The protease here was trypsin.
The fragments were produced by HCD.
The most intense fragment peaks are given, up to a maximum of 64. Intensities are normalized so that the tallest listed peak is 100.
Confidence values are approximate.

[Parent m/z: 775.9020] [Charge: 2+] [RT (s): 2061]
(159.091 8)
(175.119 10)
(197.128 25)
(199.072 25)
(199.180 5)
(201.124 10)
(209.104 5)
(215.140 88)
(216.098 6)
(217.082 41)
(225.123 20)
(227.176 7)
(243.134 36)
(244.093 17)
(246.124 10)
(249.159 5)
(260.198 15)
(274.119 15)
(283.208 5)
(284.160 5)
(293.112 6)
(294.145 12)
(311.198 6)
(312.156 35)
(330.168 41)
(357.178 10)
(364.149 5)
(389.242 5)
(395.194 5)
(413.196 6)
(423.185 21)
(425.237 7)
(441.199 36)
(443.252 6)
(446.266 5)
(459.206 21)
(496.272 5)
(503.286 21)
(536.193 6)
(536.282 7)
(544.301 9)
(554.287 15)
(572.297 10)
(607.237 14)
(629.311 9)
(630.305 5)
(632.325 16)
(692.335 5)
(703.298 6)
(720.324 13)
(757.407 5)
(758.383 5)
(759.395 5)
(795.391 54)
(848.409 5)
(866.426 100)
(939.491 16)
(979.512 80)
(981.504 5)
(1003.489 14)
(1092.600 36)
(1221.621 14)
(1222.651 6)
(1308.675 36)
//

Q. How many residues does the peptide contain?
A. 13 residues in total.

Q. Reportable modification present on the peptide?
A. No, nothing to report.

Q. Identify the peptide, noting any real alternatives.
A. ELSELLAYENEIK
Confidence: secure
Close rivals: none found

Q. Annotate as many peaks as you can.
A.
  199.072 int SE-H2O
  199.180 int LL-CO
  201.124 int LS
  215.140 a2
  216.098 int EN-CO
  217.082 int SE
  225.123 b2-H2O
  227.176 int LL
  243.134 b2
  244.093 int EN
  260.198 y2
  293.112 int YE
  312.156 b3-H2O
  330.168 b3
  357.178 int NEI
  364.149 int AYE
  389.242 y3
  441.199 b4-H2O
  443.252 int LSEL
  459.206 b4
  503.286 y4
  544.301 a5
  554.287 b5-H2O
  572.297 b5
  632.325 y5
  795.391 y6
  848.409 y7-H2O
  866.426 y7
  979.512 y8
  1092.600 y9
  1221.621 y10
  1308.675 y11

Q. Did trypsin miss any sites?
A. None.

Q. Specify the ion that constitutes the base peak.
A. m/z 866.426 represents y7, namely the last 7 residues (AYENEIK), charge 1+.

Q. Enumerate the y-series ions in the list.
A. y2, y3, y4, y5, y6, y7, y8, y9, y10 and y11.

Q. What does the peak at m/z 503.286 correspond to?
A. That's y4 at m/z 503.286, in other words the last 4 residues (NEIK), charge 1+.